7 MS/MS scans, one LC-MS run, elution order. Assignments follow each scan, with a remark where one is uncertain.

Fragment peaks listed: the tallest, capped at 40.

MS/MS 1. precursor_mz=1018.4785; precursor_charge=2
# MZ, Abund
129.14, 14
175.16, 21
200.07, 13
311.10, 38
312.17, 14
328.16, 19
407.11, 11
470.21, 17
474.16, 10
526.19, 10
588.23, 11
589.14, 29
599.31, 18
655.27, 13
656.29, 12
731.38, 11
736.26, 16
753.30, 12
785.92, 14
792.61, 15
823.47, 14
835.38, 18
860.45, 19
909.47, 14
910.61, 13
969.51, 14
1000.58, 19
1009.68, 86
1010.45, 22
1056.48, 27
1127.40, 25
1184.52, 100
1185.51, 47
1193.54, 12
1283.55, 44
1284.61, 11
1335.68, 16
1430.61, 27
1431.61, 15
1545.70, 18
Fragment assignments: 175.16: y1+ +R, 312.17: y2+ +H, 470.21: y4+ +SA, 599.31: y5+ +E, 969.51: y8+ +EQL, 1056.48: y9+ +S, 1127.40: y10+ +A, 1184.52: y11+ +G, 1283.55: y12+ +V, 1430.61: y13+ +F, 1545.70: y14+ +N(+0.98), 200.07: b2+ +QA, 328.16: b3+ +Q, 753.30: b6+ +YN(+0.98)F, 909.47: b8+ +VG, 823.47: y7-NH3+, 311.10: b3-NH3+, 474.16: b4-NH3+, 588.23: b5-H2O+, 589.14: b5-NH3+, 736.26: b6-NH3+, 835.38: b7-NH3+, 1009.68: p-H2O++, 1185.51: y11+ M+1, 1284.61: y12+ M+1, 1431.61: y13+ M+1
Candidates:
* QAQYN(+0.98)FVGASEQLESAHR (probable)
Calculated monoisotopic mass: 2034.9395 Da; Mass error: +1.4 ppm; Neutral mass: 2034.942 Da

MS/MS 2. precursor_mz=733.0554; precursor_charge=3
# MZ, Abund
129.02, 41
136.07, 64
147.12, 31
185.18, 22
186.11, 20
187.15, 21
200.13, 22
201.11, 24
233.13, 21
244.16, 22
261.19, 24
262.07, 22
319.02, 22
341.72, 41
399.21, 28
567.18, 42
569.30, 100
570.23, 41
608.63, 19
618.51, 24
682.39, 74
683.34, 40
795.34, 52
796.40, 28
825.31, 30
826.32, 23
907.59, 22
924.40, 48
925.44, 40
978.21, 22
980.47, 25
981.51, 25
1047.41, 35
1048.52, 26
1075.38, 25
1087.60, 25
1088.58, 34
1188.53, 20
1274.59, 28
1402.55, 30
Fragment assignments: 262.07: y2+ +SR, 399.21: y3+ +H, 200.13: y3++, 569.30: y5+ +GI, 682.39: y6+ +I, 341.72: y6++, 795.34: y7+ +I, 980.47: y9+ +GQ, 261.19: b2+ +LF, 825.31: b8+, 924.40: b9+ +V, 1087.60: b10+ +Y, 233.13: a2+, 1188.53: a11+, 608.63: b11++ or y17+++, 136.07: immonium Y, 570.23: y5+ M+1, 683.34: y6+ M+1, 796.40: y7+ M+1
Candidates:
* LFLGHGAEVYEGQIIGIHSR as its M+1 isotope (probable)
Calculated monoisotopic mass: 2195.1487 Da; Neutral mass: 2196.144 Da (M+1 peak)

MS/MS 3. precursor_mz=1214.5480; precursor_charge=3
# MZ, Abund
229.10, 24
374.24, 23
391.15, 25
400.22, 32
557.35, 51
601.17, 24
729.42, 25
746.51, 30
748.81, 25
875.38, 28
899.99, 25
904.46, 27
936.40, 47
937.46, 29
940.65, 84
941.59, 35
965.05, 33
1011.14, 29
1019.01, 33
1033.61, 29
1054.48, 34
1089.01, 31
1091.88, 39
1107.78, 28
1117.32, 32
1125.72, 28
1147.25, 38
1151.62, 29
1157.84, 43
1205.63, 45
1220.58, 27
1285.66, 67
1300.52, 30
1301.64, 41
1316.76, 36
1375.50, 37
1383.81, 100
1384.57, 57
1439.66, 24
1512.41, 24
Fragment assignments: 400.22: y3+ +PQR, 904.46: y7+, 1019.01: y8+ +D, 1147.25: y9+ +Q, 1091.88: y17++, 1285.66: y21++, 1383.81: y23++ +PV, 229.10: b2+ +LD, 374.24: b7++, 875.38: b8+ +Q, 601.17: b6-H2O+
Candidates:
* LDAATM(+15.99)QQPVSDADLQSYYDQHQDQFTQPQR as its M+1 isotope (uncertain)
* LDAATM(+15.99)QQPVSDADIQSYYDQHQDQFTQPQR as its M+1 isotope (uncertain)
The I/L forms fit the peaks equally well.
Neutral mass: 3640.622 Da (M+1 peak)

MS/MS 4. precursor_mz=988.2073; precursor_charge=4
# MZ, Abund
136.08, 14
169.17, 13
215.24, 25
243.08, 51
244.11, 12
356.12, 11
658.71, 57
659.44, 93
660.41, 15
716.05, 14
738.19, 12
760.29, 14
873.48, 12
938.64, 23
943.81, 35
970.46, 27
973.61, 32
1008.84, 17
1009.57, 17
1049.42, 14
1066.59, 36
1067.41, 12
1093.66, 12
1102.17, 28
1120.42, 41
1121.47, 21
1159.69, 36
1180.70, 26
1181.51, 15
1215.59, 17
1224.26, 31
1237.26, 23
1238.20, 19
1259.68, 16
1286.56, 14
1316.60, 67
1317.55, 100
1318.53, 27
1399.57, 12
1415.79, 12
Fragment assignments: 738.19: y12++, 973.61: y17++, 1008.84: y18++ +A, 1066.59: y19++ +D, 1102.17: y20++ +A, 1159.69: y21++ +D, 1224.26: y22++ +E, 1259.68: y23++ +A, 1317.55: y24++ +N(+0.98), 943.81: y26+++ +PV, 1120.42: b9+, 1316.60: b11+ +PV, 658.71: b11++, 1399.57: b26-NH3++ or b26-H2O++, 136.08: immonium Y, 1121.47: b9+ M+1
Candidates:
* YGEQYQHDVPVN(+0.98)AEDADAAAEAELARQFAQTQQQR as its M+1 isotope (outside chance)
* YGEQ(+0.98)YQHDVPVNAEDADAAAEAELARQFAQTQQQR as its M+1 isotope (outside chance)
* YGEQYQ(+0.98)HDVPVNAEDADAAAEAELARQFAQTQQQR as its M+1 isotope (outside chance)
* YGEQYQHDVPVNAEDADAAAEAELARQFAQTQQQR as its M+2 isotope (outside chance)
Either deamidation, or the instrument picked a heavier isotope.
Neutral mass: 3948.800 Da (M+1 peak)

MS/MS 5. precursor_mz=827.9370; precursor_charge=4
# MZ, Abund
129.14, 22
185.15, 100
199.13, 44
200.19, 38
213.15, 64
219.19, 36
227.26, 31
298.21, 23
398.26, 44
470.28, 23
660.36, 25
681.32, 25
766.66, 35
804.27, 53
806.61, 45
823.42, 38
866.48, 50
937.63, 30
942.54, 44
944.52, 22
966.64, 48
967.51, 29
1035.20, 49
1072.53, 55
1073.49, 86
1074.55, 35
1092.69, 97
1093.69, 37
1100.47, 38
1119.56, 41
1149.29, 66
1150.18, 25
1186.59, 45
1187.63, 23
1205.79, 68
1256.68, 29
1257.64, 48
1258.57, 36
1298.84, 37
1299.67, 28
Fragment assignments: 681.32: y6+, 942.54: y18++, 1035.20: y20++ +GQ, 1092.69: y21++ +N(+0.98), 1149.29: y22++ +I, 766.66: y22+++, 1205.79: y23++ +L, 804.27: y23+++, 1298.84: y25++ +SV, 866.48: y25+++, 937.63: y27+++ +DV, 966.64: y28+++ +S, 213.15: b2+ +LV, 185.15: a2+, 823.42: p-H2O++++
Candidates:
* LVAQSDVSVLIN(+0.98)GQSGTGKEIFAQAIHNASPR (favoured)
Neutral mass: 3307.719 Da

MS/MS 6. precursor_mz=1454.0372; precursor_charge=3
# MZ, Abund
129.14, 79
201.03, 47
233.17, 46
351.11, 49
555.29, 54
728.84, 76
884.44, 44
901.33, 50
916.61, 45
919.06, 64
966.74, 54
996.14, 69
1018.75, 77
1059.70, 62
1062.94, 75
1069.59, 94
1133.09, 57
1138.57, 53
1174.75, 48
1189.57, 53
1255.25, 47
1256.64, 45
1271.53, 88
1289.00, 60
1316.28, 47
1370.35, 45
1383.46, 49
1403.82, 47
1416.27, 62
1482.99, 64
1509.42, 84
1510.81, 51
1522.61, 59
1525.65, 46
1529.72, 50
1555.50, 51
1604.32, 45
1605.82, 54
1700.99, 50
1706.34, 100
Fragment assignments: 1069.59: y10+, 1525.65: y14+, 884.44: y16++ +NQ, 129.14: y1-H2O+, 1700.99: b30-H2O++
Candidates:
* VYGLSLSEFFSEPEKPDEPQVVINQDDLIEM(+15.99)GSQGVSMK as its M+2 isotope (outside chance)
* VYGLSLSEFFSEPEKPDEPQVVINQDDLIEMGSQGVSM(+15.99)K as its M+2 isotope (outside chance)
The site of the modification is ambiguous.
Neutral mass: 4359.090 Da (M+2 peak)

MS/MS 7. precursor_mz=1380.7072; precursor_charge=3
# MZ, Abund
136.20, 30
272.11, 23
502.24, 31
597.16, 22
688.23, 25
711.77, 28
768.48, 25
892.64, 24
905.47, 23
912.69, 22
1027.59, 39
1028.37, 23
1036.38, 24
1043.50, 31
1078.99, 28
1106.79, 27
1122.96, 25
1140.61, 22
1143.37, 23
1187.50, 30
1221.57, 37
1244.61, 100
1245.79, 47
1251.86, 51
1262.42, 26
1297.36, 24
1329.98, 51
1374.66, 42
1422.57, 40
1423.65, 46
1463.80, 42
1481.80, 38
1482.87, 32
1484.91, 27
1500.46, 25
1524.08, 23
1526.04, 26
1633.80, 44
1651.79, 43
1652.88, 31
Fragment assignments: 768.48: y7+, 1140.61: y11+, 1481.80: y14+ +PMI, 1651.79: y16+ +GL, 1027.59: y20++, 1251.86: y33+++, 272.11: b3+ +SLA, 1422.57: b12+, 711.77: b12++, 1078.99: b18++, 1187.50: b20++ +SE, 1244.61: b21++ +N(+0.98), 1329.98: b23++ +GL, 1500.46: b26++ +PMI, 892.64: y9-H2O+, 1043.50: b17++ or b27+++, 1524.08: y28-H2O++ or y28-NH3++, 1374.66: p-H2O+++, 136.20: immonium Y, 1482.87: y14+ M+1, 1652.88: y16+ M+1
Candidates:
* SLADIQQRYPHLPYQFQASEN(+0.98)GLPMIETAAGLLNPVR as its M+1 isotope (probable)
Calculated monoisotopic mass: 4138.0946 Da; Neutral mass: 4139.100 Da (M+1 peak)

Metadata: Digestion of the proteins employed trypsin. Data were collected with HCD fragmentation on Orbitrap Fusion. Low-resolution MS/MS; allow 0.5 m/z on fragment masses.